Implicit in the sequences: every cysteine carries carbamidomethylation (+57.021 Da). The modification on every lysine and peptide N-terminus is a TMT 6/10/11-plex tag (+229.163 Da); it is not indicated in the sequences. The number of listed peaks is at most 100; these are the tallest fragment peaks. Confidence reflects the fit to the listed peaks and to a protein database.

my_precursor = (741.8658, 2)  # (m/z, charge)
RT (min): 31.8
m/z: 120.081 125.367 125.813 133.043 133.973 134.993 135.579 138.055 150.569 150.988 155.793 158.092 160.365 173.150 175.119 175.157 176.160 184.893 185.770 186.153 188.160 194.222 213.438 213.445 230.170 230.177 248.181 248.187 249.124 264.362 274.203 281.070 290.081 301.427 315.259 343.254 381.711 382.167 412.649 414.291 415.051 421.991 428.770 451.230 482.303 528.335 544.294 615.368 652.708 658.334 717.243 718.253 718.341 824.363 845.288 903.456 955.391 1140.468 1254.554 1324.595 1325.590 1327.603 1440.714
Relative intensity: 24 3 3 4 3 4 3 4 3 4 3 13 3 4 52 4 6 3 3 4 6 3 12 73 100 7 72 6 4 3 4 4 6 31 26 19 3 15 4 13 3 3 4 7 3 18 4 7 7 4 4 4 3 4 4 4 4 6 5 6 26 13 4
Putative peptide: LANSQCEFER
How sure: 99%
Also possible: none
Chemical formula: C59[13C]4H100N17[15N]O21S; Precursor mass error: +2.3 ppm; Intensity explained: 42%; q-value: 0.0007; Protein match: Bromodomain-containing protein 7 (Brd7, O88665); Location: 333-342; Organism: Mus musculus; Precursor neutral mass: 1481.717 Da; Residues the ladder does not order: Q5-C6, F8-E9
Annotated peaks: tag ion at 230.170, y1 at 175.119, a1 at 315.259, F immonium at 120.081, b1 at 343.254, b3 at 528.335, b2 at 414.291, y1-NH3 at 158.092, y3 at 451.230, b4 at 615.368, y9 at 1140.468, C(cam) immonium at 133.043, y7 at 955.391, b6 at 903.456

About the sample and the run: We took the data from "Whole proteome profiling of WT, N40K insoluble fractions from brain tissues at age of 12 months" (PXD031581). The biological source of the sample is Mus musculus. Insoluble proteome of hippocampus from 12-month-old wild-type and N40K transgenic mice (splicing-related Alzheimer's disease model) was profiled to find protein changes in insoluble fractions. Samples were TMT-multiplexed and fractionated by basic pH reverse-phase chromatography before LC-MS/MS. Sample details: run type: fraction series; material: hippocampus; time: 12 months of age; extract: RIPA-insoluble fraction (8 M urea, 2% SDS); tmt mix: wild type and N40K transgenic; fraction: 34. Proteins were proteolysed with trypsin. For these measurements the instrument was Q Exactive HF and fragmentation was done by HCD.